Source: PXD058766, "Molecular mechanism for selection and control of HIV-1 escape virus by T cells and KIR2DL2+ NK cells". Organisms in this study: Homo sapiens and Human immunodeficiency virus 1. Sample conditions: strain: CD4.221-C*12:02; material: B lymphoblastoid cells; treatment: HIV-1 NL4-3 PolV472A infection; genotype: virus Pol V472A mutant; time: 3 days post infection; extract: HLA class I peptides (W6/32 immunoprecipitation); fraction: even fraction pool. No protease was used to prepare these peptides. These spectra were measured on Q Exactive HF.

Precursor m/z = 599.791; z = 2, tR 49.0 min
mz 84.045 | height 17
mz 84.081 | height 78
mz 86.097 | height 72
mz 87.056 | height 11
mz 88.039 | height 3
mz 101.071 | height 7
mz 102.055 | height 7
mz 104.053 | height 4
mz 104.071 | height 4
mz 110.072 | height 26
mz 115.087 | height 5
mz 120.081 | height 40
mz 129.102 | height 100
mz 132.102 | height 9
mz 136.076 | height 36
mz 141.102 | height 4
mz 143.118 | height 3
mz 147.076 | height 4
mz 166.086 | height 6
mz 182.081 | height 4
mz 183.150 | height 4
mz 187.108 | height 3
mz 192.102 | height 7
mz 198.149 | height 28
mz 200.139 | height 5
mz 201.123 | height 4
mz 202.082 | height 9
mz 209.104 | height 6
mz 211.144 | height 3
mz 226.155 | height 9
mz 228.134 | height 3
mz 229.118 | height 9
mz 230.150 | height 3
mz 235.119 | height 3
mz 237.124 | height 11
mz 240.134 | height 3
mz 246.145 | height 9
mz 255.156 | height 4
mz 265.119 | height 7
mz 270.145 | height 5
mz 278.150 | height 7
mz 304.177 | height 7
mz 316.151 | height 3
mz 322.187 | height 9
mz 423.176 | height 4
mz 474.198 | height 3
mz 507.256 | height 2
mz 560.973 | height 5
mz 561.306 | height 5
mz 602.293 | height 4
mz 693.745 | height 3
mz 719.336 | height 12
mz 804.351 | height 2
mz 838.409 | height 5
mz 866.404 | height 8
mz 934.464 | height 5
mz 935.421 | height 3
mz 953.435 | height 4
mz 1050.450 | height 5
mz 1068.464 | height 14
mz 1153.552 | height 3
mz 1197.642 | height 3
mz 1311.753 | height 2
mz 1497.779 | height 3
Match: YTKGGPDFSNL - confident
Elemental formula: C54H79N13O18
Share of listed intensity explained: 48%
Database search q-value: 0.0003
Organism: Homo sapiens
Observed mass: 1197.567 Da
Order taken from the database: Y1-T2, K3-G5, P6-D7
Fragment assignments: 84.081 Imm-K-NH3; 86.097 Imm-L/I; 87.056 Imm-N; 88.039 Imm-D; 120.081 Imm-F; 132.102 y1+; 136.076 Imm-Y; 228.134 y2-H2O+; 229.118 y2-NH3+; 237.124 a2+; 246.145 y2+; 265.119 b2+; 316.151 y3-NH3+; 507.256 b5+; 719.336 b7+; 838.409 a8+; 866.404 b8+; 934.464 y9+; 935.421 b9-H2O+; 953.435 b9+; 1050.450 b10-NH3+